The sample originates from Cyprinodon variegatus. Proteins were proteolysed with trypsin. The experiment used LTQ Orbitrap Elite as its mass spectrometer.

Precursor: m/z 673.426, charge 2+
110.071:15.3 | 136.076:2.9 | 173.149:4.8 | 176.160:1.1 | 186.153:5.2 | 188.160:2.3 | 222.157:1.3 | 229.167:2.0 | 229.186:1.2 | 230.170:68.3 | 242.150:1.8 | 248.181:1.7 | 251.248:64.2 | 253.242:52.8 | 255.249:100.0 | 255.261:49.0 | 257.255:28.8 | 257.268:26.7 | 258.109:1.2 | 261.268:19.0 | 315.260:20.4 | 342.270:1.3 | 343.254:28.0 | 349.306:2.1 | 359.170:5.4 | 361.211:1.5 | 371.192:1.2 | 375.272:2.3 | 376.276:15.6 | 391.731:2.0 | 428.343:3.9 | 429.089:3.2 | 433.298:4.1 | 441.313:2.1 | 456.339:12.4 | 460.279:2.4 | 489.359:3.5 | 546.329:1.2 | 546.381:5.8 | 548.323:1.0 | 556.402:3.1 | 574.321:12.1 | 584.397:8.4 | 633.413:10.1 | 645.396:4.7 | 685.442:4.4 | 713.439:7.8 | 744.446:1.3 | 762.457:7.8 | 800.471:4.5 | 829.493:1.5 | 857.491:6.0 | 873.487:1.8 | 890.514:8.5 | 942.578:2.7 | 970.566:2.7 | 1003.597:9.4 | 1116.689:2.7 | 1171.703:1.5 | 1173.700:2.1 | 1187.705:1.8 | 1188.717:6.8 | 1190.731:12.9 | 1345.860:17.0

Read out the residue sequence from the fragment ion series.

The precursor ion at m/z 673.426 carries charge 2+, so its neutral mass is 1344.837 Da.

y series, C-terminal residue first, counted from water plus a proton (19.018):
y1 376.276: +357.258 = K(+229.16)
y2 489.359: +113.083 = L/I
y3 546.381: +57.022 = G
y4 633.413: +87.032 = S
y5 762.457: +129.044 = E
y6 890.514: +128.057 = Q
y7 1003.597: +113.083 = L/I
Spacing between the final y ion and MH+: 342.25 = L/I with the terminal +229.16

In the b series, reading runs from the N-terminus and begins at a proton (1.007):
b1 343.254: +342.247 = L/I with the terminal +229.16
b2 456.339: +113.085 = L/I
b3 584.397: +128.058 = Q
b4 713.439: +129.042 = E
b5 800.471: +87.032 = S
b6 857.491: +57.020 = G
Taking water and the last b ion from MH+ leaves 470.34 = a gap, perhaps K(+229.16) + L/I

This spectrum was matched to [TMT6plex]-LLQESGIK[TMT6plex], which has a computed mass of 1344.838 Da. These steps cannot tell L from I.

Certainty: very high
What each peak is: 230.170: cleaved tag, 315.260: a1, 343.254: b1, 371.192: int(LQE), 376.276: y1, 428.343: a2, 456.339: b2, 489.359: y2, 546.381: y3, 556.402: a3, 584.397: b3, 633.413: y4, 685.442: a4, 713.439: b4, 744.446: y5-18, 762.457: y5, 800.471: b5, 829.493: a6, 857.491: b6, 873.487: y6-17, 890.514: y6, 1003.597: y7